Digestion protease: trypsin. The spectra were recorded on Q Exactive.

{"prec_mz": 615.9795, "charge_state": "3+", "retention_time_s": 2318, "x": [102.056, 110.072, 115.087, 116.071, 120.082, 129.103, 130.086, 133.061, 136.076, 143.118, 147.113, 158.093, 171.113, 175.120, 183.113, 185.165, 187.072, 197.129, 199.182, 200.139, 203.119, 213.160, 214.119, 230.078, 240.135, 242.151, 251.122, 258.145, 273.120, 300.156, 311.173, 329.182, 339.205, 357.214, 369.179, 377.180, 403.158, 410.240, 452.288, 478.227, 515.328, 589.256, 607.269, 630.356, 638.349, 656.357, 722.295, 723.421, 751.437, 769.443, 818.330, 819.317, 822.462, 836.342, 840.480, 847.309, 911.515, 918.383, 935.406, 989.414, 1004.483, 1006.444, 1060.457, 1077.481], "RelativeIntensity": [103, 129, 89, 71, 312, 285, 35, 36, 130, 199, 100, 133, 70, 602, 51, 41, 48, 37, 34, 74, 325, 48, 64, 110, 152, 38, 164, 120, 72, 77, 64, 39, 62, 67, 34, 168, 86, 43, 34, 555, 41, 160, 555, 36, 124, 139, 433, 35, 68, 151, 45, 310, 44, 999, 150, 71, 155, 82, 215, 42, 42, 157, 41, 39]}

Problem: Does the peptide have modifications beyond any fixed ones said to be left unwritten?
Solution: Nope.

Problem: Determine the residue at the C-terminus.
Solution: That is arginine (R).

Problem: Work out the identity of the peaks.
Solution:
175.120	y1
377.180	y3
478.227	y4
607.269	y5
722.295	y6
836.342	y7
935.406	y8
1006.444	y9
1077.481	y10
258.145	b2
357.214	b3
656.357	b6
769.443	b7
840.480	b8
911.515	b9
158.093	y1-NH3
273.120	y2-NH3
589.256	y5-H2O
818.330	y7-H2O
819.317	y7-NH3
918.383	y8-NH3
989.414	y9-NH3
1060.457	y10-NH3
240.135	b2-H2O
339.205	b3-H2O
452.288	b4-H2O
638.349	b6-H2O
751.437	b7-H2O
822.462	b8-H2O
102.056	a1
143.118	internal-GI-CO
171.113	internal-GI
185.165	internal-VI-CO
187.072	internal-EG
213.160	internal-VI
214.119	internal-VN
230.078	internal-ND
242.151	internal-GIA
300.156	internal-IEG

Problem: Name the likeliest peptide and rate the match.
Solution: EKVIEGIAAVNDETSDR (near certain)

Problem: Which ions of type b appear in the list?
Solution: b2, b3, b6, b7, b8 and b9.

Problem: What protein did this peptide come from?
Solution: DNA gyrase subunit A (gyrA, A0AA87NPH2, Treponema medium), residues 286 to 302.